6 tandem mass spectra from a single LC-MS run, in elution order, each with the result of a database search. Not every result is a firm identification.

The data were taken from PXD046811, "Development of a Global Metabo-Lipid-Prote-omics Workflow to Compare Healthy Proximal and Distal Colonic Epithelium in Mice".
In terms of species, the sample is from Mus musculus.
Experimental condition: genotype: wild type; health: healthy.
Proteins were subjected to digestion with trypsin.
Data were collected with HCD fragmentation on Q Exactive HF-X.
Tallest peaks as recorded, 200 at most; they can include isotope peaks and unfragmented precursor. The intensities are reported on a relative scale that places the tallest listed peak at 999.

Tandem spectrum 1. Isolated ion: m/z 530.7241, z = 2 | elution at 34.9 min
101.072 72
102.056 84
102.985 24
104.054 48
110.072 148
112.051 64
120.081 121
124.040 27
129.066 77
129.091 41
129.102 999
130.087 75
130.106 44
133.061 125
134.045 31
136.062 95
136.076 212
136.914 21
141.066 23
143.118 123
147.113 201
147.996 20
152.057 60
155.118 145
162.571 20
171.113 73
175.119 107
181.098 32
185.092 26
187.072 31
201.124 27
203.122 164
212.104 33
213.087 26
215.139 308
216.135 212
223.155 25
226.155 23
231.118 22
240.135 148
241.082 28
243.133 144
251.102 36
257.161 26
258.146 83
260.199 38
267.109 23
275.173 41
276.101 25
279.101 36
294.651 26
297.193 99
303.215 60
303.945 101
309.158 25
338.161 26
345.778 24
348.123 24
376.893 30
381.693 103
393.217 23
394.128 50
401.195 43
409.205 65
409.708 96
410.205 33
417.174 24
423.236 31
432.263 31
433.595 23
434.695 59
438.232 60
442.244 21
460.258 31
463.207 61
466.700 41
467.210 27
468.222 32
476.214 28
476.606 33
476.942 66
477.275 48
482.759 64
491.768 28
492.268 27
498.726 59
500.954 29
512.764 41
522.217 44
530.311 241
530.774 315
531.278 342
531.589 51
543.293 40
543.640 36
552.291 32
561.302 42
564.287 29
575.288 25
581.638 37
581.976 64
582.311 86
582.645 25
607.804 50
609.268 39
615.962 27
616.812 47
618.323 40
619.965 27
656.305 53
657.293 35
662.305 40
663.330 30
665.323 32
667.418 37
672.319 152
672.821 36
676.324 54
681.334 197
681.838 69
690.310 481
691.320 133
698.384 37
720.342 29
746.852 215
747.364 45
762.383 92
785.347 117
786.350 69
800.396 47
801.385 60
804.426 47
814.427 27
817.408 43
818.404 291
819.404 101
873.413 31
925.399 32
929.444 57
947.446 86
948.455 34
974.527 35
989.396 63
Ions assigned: 147.113 -> y1, 275.173 -> y2, 438.232 -> y3, 656.305 -> y4, 785.347 -> y5, 466.700 -> y6++, 989.396 -> y7, 129.066 -> b2, 276.101 -> b3, 129.102 -> y1-H2O, 130.087 -> y1-NH3, 257.161 -> y2-H2O, 258.146 -> y2-NH3, 434.695 -> y6-CH4SO++, 212.104 -> b3-CH4SO, 101.072 -> a2, 498.726 -> precursor-CH4SO++, 522.217 -> precursor-NH3++, 102.056 -> Imm-E, 104.054 -> Imm-M, 136.076 -> Imm-Y, 130.106 -> y1-H2O isotope, 786.350 -> y5 isotope
Rank 1: AGM[+15.9949]EW[+31.9898]YQK
Certainty: tentative, 40%

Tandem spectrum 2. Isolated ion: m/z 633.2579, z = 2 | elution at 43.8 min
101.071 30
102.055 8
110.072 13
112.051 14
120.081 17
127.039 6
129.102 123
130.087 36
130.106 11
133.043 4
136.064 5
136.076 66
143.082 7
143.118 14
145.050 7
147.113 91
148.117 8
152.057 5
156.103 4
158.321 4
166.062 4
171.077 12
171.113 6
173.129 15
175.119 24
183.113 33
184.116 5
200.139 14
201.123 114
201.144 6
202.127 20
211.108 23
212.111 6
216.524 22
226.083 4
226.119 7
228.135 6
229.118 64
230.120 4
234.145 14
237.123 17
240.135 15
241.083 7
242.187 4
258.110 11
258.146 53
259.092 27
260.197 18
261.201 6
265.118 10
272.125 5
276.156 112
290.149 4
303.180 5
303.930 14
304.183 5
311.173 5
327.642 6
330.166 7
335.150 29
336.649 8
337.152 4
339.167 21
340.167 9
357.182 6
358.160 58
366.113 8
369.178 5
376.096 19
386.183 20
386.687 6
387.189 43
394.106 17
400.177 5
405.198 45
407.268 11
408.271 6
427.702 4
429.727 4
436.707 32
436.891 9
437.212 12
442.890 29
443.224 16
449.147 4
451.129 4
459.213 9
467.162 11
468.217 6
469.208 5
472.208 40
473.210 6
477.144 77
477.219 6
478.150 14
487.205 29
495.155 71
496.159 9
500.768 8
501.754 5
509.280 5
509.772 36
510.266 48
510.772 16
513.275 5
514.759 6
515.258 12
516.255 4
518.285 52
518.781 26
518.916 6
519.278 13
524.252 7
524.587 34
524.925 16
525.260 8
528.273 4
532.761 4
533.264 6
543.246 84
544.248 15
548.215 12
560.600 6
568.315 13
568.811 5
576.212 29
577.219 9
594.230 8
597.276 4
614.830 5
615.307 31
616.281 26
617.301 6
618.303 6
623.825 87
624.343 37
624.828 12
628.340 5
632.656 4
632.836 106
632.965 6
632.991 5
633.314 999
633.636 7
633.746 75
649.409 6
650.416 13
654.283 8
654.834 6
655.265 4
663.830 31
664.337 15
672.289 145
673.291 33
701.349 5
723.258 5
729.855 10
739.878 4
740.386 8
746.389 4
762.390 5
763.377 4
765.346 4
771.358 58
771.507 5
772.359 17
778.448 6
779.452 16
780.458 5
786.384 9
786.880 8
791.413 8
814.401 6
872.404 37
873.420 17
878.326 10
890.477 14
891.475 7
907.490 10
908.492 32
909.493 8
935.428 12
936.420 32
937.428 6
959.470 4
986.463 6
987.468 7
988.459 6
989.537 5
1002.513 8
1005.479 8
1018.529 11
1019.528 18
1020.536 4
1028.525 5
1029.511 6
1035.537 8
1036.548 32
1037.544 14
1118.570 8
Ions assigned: 175.119 -> y1, 335.150 -> y2, 472.208 -> y3, 543.246 -> y4, 672.289 -> y5, 336.649 -> y5++, 771.358 -> y6, 386.183 -> y6++, 872.404 -> y7, 436.707 -> y7++, 394.106 -> b3, 495.155 -> b4, 654.283 -> y5-H2O, 655.265 -> y5-NH3, 327.642 -> y5-H2O++, 427.702 -> y7-H2O++, 376.096 -> b3-H2O, 477.144 -> b4-H2O, 576.212 -> b5-H2O, 366.113 -> a3, 467.162 -> a4, 330.166 -> internal TVE, 437.212 -> internal VEAH, 102.055 -> Imm-E, 110.072 -> Imm-H, 133.043 -> Imm-C(cam), 136.076 -> Imm-Y, 337.152 -> y5++ isotope, 386.687 -> y6++ isotope, 473.210 -> y3 isotope, 478.150 -> b4-H2O isotope, 496.159 -> b4 isotope, 544.248 -> y4 isotope, 577.219 -> b5-H2O isotope, 673.291 -> y5 isotope, 772.359 -> y6 isotope
Rank 1: C[+39.9949]SYTVEAHC[+57.0215]R
Certainty: fair, 70%

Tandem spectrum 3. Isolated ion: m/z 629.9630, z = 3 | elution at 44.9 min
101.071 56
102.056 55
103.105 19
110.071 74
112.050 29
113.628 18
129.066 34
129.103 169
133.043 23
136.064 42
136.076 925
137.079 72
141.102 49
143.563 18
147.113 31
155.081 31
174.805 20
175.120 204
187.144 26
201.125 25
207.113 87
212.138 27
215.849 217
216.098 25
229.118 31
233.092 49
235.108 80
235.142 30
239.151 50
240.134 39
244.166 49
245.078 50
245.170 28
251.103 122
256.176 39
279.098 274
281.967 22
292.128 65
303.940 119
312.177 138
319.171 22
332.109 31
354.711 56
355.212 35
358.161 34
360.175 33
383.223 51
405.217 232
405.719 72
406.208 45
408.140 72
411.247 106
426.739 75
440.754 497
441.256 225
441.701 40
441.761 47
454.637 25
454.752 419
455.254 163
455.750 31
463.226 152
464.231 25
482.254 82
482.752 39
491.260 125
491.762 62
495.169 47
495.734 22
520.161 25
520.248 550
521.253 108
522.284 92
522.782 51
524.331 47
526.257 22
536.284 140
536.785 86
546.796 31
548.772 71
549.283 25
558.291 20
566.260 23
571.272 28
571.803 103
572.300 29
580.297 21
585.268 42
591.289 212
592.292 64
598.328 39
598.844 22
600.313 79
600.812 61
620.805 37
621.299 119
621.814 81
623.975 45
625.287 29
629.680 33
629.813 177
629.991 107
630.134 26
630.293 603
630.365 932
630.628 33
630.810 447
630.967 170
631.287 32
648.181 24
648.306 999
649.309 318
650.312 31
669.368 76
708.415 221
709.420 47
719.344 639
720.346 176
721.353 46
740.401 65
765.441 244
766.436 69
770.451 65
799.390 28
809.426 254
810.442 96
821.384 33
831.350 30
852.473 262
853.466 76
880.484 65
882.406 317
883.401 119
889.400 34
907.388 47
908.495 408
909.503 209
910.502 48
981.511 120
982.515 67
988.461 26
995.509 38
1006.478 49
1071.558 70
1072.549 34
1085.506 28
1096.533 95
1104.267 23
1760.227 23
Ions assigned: 175.120 -> y1, 319.171 -> y3, 406.208 -> y4, 463.226 -> y5, 520.248 -> y6, 591.289 -> y7, 648.306 -> y8, 719.344 -> y9, 360.175 -> y9++, 882.406 -> y10, 441.701 -> y10++, 256.176 -> b2, 598.328 -> b6, 669.368 -> b7, 740.401 -> b8, 907.388 -> b9, 1006.478 -> b10, 585.268 -> b11++, 239.151 -> b2-NH3, 809.426 -> b9-H3PO4, 889.400 -> b9-H2O, 405.217 -> b9-H3PO4++, 908.495 -> b10-H3PO4, 988.461 -> b10-H2O, 454.752 -> b10-H3PO4++, 1071.558 -> b11-H3PO4, 536.284 -> b11-H3PO4++, 571.803 -> b12-H3PO4++, 600.313 -> b13-H3PO4++, 101.071 -> internal AG-CO, 129.066 -> internal AG, 207.113 -> internal YA-CO, 235.108 -> internal YA, 292.128 -> internal YAG, 136.076 -> Imm-Y, 137.079 -> Imm-Y isotope, 405.719 -> b9-H3PO4++ isotope, 455.254 -> b10-H3PO4++ isotope, 464.231 -> y5 isotope, 521.253 -> y6 isotope, 536.785 -> b11-H3PO4++ isotope, 572.300 -> b12-H3PO4++ isotope, 592.292 -> y7 isotope, 600.812 -> b13-H3PO4++ isotope, 649.309 -> y8 isotope, 650.312 -> y8 2nd isotope, 720.346 -> y9 isotope, 721.353 -> y9 2nd isotope, 909.503 -> b10-H3PO4 isotope, 910.502 -> b10-H3PO4 2nd isotope
Rank 1: VRPASSAAS[+79.9663]VYAGAGGSGSR
Certainty: firm, 98%
Modifications: phosphorylation on S9
Elemental formula: C74H123N26O30P
Cleavages seen: 14 of 19

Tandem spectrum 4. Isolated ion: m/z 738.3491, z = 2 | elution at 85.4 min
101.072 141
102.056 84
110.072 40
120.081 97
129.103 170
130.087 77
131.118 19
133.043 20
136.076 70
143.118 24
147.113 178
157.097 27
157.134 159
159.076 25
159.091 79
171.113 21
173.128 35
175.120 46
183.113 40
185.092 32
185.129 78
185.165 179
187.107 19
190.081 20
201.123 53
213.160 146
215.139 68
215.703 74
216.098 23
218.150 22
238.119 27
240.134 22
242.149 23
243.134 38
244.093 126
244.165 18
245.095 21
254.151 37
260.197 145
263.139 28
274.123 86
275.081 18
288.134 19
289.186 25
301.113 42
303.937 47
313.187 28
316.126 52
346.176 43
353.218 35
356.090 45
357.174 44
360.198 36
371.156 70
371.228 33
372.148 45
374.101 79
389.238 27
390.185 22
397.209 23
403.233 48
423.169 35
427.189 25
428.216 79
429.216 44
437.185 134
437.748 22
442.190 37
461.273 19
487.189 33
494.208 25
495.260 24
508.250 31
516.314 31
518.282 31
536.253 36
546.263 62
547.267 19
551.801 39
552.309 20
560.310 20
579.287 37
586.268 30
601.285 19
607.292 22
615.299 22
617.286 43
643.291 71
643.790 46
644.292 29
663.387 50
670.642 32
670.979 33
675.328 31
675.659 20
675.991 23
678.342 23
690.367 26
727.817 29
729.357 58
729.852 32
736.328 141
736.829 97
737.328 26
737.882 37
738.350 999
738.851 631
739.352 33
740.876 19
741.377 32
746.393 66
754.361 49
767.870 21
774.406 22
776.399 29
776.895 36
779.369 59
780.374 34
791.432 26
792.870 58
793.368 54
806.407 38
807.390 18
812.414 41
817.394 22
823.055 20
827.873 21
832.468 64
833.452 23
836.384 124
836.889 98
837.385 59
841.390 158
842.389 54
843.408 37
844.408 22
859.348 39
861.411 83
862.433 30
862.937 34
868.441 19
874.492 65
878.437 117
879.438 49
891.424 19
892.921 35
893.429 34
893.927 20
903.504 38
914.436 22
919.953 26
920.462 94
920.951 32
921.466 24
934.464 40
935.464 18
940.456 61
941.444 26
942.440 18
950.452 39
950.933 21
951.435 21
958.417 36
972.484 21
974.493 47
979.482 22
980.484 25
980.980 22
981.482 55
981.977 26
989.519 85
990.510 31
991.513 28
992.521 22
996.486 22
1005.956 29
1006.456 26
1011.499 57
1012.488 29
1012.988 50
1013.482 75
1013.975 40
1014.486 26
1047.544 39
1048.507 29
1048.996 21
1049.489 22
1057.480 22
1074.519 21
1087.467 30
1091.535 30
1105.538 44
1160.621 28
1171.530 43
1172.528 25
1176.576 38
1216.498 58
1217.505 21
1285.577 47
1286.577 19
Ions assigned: 147.113 -> y1, 260.197 -> y2, 389.238 -> y3, 518.282 -> y4, 746.393 -> y6, 874.492 -> y7, 437.748 -> y7++, 989.519 -> y8, 495.260 -> y8++, 551.801 -> y9++, 374.101 -> b3, 487.189 -> b4, 859.348 -> b7, 958.417 -> b8, 1087.467 -> b9, 1216.498 -> b10, 129.103 -> y1-H2O, 130.087 -> y1-NH3, 371.228 -> y3-H2O, 972.484 -> y8-NH3, 356.090 -> b3-H2O, 729.357 -> precursor-H2O++, 738.350 -> precursor++, 102.056 -> Imm-E, 729.852 -> precursor-H2O++ isotope, 738.851 -> precursor++ isotope, 739.352 -> precursor++ 2nd isotope, 1217.505 -> b10 isotope
Rank 1: C[+39.9949]TELDKEVEELK
Certainty: fair, 70%

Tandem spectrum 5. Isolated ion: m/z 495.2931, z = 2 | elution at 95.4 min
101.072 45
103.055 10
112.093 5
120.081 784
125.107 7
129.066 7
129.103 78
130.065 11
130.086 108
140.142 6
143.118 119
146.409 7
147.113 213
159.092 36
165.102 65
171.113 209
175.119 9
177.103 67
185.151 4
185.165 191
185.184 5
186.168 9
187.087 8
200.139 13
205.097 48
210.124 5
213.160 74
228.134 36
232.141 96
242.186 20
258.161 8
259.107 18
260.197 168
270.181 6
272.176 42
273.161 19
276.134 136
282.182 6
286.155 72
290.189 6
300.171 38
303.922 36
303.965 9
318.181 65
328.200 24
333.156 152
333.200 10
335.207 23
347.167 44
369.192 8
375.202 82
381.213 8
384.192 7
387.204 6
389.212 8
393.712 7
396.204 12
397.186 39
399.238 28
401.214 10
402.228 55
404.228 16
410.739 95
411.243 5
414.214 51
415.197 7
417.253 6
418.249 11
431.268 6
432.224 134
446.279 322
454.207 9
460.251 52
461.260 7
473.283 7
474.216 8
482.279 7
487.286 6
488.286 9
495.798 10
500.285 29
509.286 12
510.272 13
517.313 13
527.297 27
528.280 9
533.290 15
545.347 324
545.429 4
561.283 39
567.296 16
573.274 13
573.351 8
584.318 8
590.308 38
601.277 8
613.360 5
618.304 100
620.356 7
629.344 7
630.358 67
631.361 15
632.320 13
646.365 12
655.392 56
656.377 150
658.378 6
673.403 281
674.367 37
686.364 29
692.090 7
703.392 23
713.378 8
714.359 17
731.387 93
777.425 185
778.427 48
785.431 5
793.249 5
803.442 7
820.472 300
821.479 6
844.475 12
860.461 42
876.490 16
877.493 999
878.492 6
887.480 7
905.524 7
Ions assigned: 175.119 -> y1, 232.141 -> y2, 347.167 -> y3, 460.251 -> y4, 630.358 -> y6, 777.425 -> y7, 389.212 -> y7++, 876.490 -> y8, 213.160 -> b2, 417.253 -> b4, 399.238 -> b4-H2O, 185.165 -> a2, 318.181 -> internal FGL, 431.268 -> internal FGLL, 120.081 -> Imm-F, 186.168 -> a2 isotope, 631.361 -> y6 isotope, 778.427 -> y7 isotope
Rank 1: LVFGLLN[+0.9840]GR
Certainty: good, 85%
Modifications: deamidation on N7
Elemental formula: C46H76N12O12
Cleavages seen: 8 of 8

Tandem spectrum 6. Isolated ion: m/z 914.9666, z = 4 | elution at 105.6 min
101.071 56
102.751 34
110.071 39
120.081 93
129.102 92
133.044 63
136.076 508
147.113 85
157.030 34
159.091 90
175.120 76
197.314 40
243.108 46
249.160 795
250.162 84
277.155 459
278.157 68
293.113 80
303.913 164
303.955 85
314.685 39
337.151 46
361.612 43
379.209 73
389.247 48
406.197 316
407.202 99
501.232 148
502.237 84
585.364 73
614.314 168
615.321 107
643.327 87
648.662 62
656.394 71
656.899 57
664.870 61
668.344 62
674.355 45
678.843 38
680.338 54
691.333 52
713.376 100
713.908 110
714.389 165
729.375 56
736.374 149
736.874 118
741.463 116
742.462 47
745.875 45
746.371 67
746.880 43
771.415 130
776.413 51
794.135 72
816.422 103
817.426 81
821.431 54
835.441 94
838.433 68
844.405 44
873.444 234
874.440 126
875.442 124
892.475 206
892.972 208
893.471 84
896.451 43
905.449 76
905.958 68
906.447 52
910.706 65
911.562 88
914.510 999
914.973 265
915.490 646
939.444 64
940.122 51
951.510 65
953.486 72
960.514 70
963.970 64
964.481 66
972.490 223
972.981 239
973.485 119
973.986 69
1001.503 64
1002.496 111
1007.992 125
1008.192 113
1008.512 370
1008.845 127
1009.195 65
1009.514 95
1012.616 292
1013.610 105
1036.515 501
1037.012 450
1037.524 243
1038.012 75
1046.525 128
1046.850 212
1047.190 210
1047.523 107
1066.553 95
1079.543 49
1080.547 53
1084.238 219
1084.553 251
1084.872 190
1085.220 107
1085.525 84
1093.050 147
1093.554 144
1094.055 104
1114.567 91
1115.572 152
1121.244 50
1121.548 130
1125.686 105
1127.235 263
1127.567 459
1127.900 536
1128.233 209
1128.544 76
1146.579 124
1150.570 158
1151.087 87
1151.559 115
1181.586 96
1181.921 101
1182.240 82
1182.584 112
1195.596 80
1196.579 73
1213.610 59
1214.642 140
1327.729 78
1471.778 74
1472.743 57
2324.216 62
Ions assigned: 147.113 -> y1, 389.247 -> y3, 585.364 -> y5, 741.463 -> y6, 911.562 -> y8, 1012.616 -> y9, 1125.686 -> y10, 656.394 -> y11++, 713.908 -> y12++, 771.415 -> y13++, 835.441 -> y14++, 892.475 -> y15++, 972.490 -> y16++, 648.662 -> y16+++, 1007.992 -> y17++, 1036.515 -> y18++, 1093.050 -> y19++, 1150.570 -> y20++, 1008.192 -> y27+++, 1046.525 -> y28+++, 1084.238 -> y29+++, 1127.235 -> y30+++, 1181.586 -> y31+++, 277.155 -> b2, 406.197 -> b3, 691.333 -> b6, 960.514 -> b8, 1146.579 -> b10, 736.374 -> b13++, 821.431 -> b15++, 129.102 -> y1-H2O, 963.970 -> y16-NH3++, 1084.553 -> y19-NH3++, 249.160 -> a2, 243.108 -> internal NQ, 293.113 -> internal YE, 101.071 -> Imm-Q, 133.044 -> Imm-C(cam), 136.076 -> Imm-Y, 159.091 -> Imm-W, 250.162 -> a2 isotope, 278.157 -> b2 isotope, 407.202 -> b3 isotope, 656.899 -> y11++ isotope, 736.874 -> b13++ isotope, 742.462 -> y6 isotope, 892.972 -> y15++ isotope, 893.471 -> y15++ 2nd isotope, 1013.610 -> y9 isotope, 1037.012 -> y18++ isotope, 1093.554 -> y19++ isotope, 1094.055 -> y19++ 2nd isotope, 1127.567 -> y30+++ isotope, 1127.900 -> y30+++ 2nd isotope, 1128.233 -> y30+++ 3rd isotope, 1181.921 -> y31+++ isotope
Rank 1: LYELDGLREGPIDLGAC[+57.0215]NQDDWITAVRPVIEK as its M+1 isotope
Certainty: firm, 99%
Modifications: carbamidomethylation on C17
Elemental formula: C161H255N43O52S
Cleavages seen: 25 of 31